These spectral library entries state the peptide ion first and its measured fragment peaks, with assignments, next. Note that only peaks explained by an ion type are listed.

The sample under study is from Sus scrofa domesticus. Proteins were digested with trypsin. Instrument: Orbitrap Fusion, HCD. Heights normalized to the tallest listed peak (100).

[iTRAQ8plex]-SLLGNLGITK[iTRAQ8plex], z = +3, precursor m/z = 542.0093
143.118;14 [int LG-CO]
171.113;6 [int LG]
172.072;10 [int GN]
200.140;4 [int NL-CO]
215.139;3 [int IT]
228.135;4 [int NL]
272.160;3 [int GIT]
276.684;6 [y2++]
305.208;18 [cleaved tag]
392.240;35 [b1]
451.313;100 [y1]
477.329;15 [a2]
487.314;21 [b2-H2O]
505.324;71 [b2]
534.351;5 [y2-H2O]
552.362;83 [y2]
590.418;7 [a3]
618.408;39 [b3]
657.419;3 [b4-H2O]
665.447;10 [y3]
675.430;40 [b4]
722.467;30 [y4]
761.475;12 [a5]
789.473;98 [b5]
874.564;5 [a6]
902.561;11 [b6]
942.553;8 [b7-NH3]
959.578;31 [b7]
Posterior probability: 99%